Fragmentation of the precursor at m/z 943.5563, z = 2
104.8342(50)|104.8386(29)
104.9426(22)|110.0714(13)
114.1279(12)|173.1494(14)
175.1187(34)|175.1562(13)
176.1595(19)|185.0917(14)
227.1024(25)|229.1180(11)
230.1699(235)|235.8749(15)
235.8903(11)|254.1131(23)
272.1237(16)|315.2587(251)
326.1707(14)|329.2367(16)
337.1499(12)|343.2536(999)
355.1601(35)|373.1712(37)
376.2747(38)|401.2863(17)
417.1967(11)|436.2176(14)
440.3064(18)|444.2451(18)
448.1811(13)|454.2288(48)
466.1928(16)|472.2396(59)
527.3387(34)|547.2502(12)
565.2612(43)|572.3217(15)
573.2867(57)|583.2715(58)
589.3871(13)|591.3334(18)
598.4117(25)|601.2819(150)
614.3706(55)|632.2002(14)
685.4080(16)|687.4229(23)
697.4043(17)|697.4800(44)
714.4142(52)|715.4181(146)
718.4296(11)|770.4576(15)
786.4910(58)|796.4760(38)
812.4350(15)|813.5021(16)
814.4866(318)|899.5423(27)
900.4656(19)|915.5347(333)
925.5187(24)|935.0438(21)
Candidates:
  [TMT6plex]-VNELLEQIENVK[TMT6plex] [strong]
Theoretical neutral mass: 1885.0926 Da; Intensity explained: 18%; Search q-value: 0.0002; Protein match: Uncharacterized protein (DQK91_02315, A0A6P1ZLU3); Residues: 170-181; Taxon: Oceanidesulfovibrio marinus; Stretches of unproven order: N2-E3, L5-I8, N10-V11
What each peak is: 376.2747 y1 +K[TMT6plex]; 589.3871 y3 +NV; 718.4296 y4 +E; 329.2367 b1 +[TMT6plex]-V; 572.3217 b3 +NE; 685.4080 b4 +L; 813.5021 y5-H2O; 814.4866 y5-NH3; 935.0438 precursor-NH3^2; 230.1699 intact tag

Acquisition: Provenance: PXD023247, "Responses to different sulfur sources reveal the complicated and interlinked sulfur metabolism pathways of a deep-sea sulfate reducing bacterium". The specimen is from Oceanidesulfovibrio marinus. Conditions of this sample: run type: fraction series; strain: CS1; material: cells. Proteolysis: trypsin. Acquisition details: instrument Q Exactive Plus, fragmentation HCD.